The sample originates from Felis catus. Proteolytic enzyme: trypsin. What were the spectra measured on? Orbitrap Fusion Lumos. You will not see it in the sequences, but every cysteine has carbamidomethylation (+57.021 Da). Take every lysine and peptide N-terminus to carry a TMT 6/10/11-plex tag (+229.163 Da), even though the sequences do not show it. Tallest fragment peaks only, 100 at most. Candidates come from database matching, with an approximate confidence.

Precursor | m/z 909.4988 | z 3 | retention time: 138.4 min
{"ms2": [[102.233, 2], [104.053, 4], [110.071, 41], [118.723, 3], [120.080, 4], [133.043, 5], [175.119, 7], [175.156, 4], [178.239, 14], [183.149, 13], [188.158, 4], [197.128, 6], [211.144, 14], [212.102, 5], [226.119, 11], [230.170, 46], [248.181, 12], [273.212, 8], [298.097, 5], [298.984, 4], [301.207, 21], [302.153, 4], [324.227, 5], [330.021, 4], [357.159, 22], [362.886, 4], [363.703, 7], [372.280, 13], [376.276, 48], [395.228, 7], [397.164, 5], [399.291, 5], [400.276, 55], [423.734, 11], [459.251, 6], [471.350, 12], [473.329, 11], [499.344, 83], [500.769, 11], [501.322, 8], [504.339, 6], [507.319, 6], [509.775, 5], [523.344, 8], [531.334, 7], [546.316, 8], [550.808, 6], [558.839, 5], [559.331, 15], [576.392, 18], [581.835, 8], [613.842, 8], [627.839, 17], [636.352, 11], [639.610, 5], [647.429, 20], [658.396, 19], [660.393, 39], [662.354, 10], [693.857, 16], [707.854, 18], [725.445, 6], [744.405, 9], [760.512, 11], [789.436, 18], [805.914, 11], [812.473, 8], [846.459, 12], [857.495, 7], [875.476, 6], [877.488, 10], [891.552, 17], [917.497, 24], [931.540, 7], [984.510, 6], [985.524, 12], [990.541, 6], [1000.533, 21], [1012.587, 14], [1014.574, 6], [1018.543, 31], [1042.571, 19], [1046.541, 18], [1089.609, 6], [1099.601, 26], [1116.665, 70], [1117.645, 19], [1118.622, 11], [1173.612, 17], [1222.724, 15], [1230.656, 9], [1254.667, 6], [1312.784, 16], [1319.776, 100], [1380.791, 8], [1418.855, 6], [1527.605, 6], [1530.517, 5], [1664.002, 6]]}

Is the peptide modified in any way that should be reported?
No, none.

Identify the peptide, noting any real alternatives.
#1 SLEVMGATVHCPVPQMIASLK: 99%

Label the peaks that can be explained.
104.053	imm M
110.071	imm H
133.043	imm C(cam)
230.170	intact tag
357.159	int. CPV
376.276	y1
397.164	int. VHC
471.350	y2-H2O
531.334	a3
558.839	y8++
559.331	b3
576.392	y3
627.839	b10++
647.429	y4
658.396	b4
707.854	b11++
760.512	y5
789.436	b5
805.914	b13++
846.459	b6
891.552	y6
917.497	b7
1000.533	b8-H2O
1018.543	b8
1099.601	b9-H2O
1116.665	y8
1254.667	b10
1312.784	y10

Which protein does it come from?
Multifunctional fusion protein (A0ABI7X6W9), residues 60 to 80; the same sequence is also encoded elsewhere (other genes: 1).

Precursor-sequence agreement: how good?
Compared with the calculated m/z (909.4984), the error amounts to +0.4 ppm.